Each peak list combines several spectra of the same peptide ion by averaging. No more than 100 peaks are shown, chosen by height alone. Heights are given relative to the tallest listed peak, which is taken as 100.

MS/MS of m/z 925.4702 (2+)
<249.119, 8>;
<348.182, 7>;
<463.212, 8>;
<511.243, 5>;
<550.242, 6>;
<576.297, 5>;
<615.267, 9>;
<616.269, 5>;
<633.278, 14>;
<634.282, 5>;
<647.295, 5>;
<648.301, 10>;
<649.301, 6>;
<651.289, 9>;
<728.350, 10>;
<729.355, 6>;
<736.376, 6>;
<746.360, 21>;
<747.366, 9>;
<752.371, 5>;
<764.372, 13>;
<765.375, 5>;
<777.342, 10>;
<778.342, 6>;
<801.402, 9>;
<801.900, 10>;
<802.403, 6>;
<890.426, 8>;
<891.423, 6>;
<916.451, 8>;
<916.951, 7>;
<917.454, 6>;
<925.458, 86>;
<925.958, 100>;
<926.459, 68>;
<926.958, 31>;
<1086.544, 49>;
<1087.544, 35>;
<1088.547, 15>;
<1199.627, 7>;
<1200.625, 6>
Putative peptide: TFVDSTLPVIEHYNSK
Conf.: very strong, 99%
Not ruled out: none
Mods: none
Theoretical neutral mass: 1848.9258 Da
Order not shown by the fragments: T1-F2, V3-D4, P8-V9, Y13-K16
Fragment ions:
- 925.958: precursor^2 isotope
- 925.458: precursor^2
- 926.459: precursor^2 2nd isotope
- 1086.544: y9
- 1087.544: y9 isotope
- 926.958: precursor^2 3rd isotope
- 746.360: b7-18
- 1088.547: y9 2nd isotope
- 633.278: b6-18
- 764.372: b7
- 801.900: y14^2 isotope
- 777.342: y6
- 648.301: y5
- 651.289: b6
- 747.366: b7-18 isotope
- 801.402: y14^2
- 890.426: y7
- 463.212: b4
- 916.451: precursor-18^2
- 249.119: b2
- 916.951: precursor-18^2 isotope
- 1199.627: y10
- 649.301: y5 isotope
- 1200.625: y10 isotope
- 550.242: b5
- 736.376: a7
- 802.403: y14^2 2nd isotope
- 778.342: y6 isotope
- 917.454: precursor-18^2 2nd isotope
- 891.423: y7 isotope
- 765.375: b7 isotope
- 634.282: b6-18 isotope
- 511.243: y4

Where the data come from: Taxon: Zea mays. Precursor fragmentation: CID.